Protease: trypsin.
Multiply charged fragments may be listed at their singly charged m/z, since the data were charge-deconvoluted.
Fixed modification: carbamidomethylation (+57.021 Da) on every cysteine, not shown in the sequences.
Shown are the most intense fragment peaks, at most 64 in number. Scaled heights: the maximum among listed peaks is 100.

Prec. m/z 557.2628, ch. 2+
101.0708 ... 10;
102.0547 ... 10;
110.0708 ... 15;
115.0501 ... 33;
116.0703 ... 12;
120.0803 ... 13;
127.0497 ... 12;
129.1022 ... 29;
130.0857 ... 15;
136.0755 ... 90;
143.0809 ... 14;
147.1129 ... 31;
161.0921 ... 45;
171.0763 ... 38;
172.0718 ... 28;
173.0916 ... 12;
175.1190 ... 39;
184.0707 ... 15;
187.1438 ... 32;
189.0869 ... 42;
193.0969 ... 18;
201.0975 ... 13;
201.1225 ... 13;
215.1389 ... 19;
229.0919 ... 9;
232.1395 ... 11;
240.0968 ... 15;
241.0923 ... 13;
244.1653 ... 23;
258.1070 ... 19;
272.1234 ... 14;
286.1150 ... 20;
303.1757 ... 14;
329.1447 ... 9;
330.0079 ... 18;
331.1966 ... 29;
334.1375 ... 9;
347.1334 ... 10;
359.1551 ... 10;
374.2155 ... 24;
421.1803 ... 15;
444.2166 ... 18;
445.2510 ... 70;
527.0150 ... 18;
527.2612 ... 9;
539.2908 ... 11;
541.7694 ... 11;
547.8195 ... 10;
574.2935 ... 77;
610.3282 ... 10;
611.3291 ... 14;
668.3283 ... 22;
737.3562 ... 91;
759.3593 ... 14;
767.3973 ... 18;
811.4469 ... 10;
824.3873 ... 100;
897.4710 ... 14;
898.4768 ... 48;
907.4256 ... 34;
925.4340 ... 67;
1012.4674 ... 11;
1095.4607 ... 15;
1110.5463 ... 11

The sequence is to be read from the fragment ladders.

Precursor m/z 557.2628 at 2+ works out to 1112.511 Da neutral mass.

y ions: C-terminus first, starting mass water plus a proton (19.018):
y1 175.1190: +156.1012 = R
y2 232.1395: +57.0205 = G
y3 303.1757: +71.0362 = A
y4 374.2155: +71.0398 = A
y5 445.2510: +71.0355 = A
y6 574.2935: +129.0425 = E
y7 737.3562: +163.0627 = Y
y8 824.3873: +87.0311 = S
y9 925.4340: +101.0467 = T
y10 1012.4674: +87.0334 = S
From the final y ion to the whole peptide (MH+): 101.05 = T

The peptide that matches is TSTSYEAAAGR, with a calculated mass of 1112.510 Da.

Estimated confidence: 99%
Interpreted peaks:
mz,ion
175.1190,y1
232.1395,y2
303.1757,y3
374.2155,y4
445.2510,y5
574.2935,y6
737.3562,y7
824.3873,y8
925.4340,y9
1012.4674,y10
189.0869,b2
907.4256,y9-H2O
171.0763,b2-H2O
272.1234,b3-H2O
359.1551,b4-H2O
161.0921,a2
143.0809,int(AA)
102.0547,immonium E
136.0755,immonium Y